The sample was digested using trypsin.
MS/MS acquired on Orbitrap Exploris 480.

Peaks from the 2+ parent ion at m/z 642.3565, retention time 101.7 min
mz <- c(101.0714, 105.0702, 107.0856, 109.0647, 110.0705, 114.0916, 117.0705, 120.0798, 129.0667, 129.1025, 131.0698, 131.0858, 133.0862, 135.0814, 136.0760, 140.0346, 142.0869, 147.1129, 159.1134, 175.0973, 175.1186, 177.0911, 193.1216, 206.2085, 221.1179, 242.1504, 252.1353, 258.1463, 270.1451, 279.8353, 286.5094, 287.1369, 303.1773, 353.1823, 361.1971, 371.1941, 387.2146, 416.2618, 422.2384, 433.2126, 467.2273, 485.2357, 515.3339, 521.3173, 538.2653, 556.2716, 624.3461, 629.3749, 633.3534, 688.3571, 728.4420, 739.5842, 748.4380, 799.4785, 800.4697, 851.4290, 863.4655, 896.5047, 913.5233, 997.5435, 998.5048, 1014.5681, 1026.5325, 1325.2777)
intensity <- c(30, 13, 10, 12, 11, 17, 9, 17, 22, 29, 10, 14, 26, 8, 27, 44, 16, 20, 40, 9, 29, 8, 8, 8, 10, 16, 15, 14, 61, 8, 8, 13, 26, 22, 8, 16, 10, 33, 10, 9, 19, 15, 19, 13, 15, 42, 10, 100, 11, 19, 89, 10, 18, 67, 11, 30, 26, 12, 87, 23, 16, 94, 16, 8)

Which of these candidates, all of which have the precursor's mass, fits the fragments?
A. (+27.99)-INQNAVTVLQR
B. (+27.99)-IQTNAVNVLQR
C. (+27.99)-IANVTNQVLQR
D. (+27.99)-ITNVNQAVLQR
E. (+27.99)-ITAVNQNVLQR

Final answer: B, (+27.99)-IQTNAVNVLQR.

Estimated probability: 90%
Fragment annotation:
101.0714 immonium Q
114.0916 a1+
142.0869 b1+
175.1186 y1+
242.1504 a2+
252.1353 b2-H2O+
270.1451 b2+
287.1369 int TNA
303.1773 y2+
353.1823 b3-H2O+
371.1941 b3+
416.2618 y3+
467.2273 b4-H2O+
485.2357 b4+
515.3339 y4+
538.2653 b5-H2O+
556.2716 b5+
629.3749 y5+
633.3534 parent-H2O++
728.4420 y6+
799.4785 y7+
851.4290 b8-NH3+
896.5047 y8-NH3+
913.5233 y8+
997.5435 y9-NH3+
1014.5681 y9+